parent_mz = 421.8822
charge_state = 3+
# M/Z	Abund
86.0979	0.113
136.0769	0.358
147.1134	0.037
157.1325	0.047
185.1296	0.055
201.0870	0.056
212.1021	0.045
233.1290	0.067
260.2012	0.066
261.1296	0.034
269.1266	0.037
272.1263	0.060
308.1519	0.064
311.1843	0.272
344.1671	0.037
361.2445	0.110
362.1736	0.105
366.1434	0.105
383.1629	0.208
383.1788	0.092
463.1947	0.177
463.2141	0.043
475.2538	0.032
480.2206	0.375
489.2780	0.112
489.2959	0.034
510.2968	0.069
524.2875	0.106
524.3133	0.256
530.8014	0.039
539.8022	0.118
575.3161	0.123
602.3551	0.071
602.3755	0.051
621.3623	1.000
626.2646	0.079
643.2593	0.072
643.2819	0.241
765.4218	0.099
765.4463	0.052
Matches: {"NPNGPYPYTLK": 0.99}
Elemental formula: C59H86N14O17
Monoisotopic mass: 1262.6295 Da
Mass error: -3.8 ppm
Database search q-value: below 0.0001
Annotated peaks: 86.0979 = L/I immonium, 136.0769 = Y immonium, 147.1134 = y1, 212.1021 = b2, 260.2012 = y2, 269.1266 = PNG internal, 311.1843 = y5++, 361.2445 = y3, 362.1736 = PYT internal, 366.1434 = b4-NH3, 383.1629 = b4, 463.1947 = b5-NH3, 475.2538 = PYTL internal, 480.2206 = b5, 524.3133 = y4, 621.3623 = y5, 626.2646 = b6-NH3, 643.2819 = b6

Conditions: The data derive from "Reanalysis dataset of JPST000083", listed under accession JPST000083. Organism(s): Homo sapiens. Experimental condition: strain: 414C2 induced pluripotent stem cell line; material: cells. Digestion was done with trypsin. The mass spectrometer was TripleTOF 5600.